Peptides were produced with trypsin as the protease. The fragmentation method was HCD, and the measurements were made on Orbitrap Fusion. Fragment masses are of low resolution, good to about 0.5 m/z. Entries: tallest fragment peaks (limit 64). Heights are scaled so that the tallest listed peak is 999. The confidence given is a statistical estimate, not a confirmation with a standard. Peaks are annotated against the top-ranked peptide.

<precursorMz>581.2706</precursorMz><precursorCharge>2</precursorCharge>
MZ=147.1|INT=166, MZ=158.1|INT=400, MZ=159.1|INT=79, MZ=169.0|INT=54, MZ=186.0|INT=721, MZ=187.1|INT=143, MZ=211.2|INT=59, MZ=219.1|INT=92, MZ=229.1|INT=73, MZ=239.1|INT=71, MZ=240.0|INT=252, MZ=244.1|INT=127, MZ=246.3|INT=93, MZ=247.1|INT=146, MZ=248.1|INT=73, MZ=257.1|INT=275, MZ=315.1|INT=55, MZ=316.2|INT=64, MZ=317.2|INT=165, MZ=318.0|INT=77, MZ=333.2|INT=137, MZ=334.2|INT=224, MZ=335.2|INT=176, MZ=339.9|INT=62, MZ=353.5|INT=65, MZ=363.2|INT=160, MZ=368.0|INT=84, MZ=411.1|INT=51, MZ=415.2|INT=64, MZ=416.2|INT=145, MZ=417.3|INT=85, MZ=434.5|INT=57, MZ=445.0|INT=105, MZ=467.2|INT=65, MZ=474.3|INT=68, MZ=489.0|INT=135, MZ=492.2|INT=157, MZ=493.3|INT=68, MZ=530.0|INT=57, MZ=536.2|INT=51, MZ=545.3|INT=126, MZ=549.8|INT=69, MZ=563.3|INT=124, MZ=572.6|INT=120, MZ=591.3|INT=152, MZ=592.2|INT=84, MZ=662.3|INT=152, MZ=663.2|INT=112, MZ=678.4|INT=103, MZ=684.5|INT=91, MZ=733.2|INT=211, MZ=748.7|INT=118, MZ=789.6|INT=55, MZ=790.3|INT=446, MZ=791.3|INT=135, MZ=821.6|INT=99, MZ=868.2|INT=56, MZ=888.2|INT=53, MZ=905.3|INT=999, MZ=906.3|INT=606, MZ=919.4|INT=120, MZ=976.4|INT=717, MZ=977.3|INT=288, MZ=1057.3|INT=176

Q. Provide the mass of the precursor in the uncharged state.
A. The m/z less the proton mass (1.00728), all multiplied by 2, is 1160.527 Da.

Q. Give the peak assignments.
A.
y9	905.3
b2	186.0
y10	976.4
y9 13C	906.3
y8	790.3
a2	158.1
y10 13C	977.3
b3	257.1
b3-NH3	240.0
y7	733.2
y3	363.2
y4	492.2
y5	591.3
y6	662.3
y8 13C	791.3
y10 2+	489.0
a3	229.1
b3-H2O	239.1
y4 13C	493.3
y4-H2O	474.3
b2-NH3	169.0
b5-H2O	411.1

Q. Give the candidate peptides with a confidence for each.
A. NAADGAAVEGMR - 99%

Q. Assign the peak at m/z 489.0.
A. The peak at m/z 489.0 is assigned to y10 2+, which represents the last 10 residues (ADGAAVEGMR), charge 2+.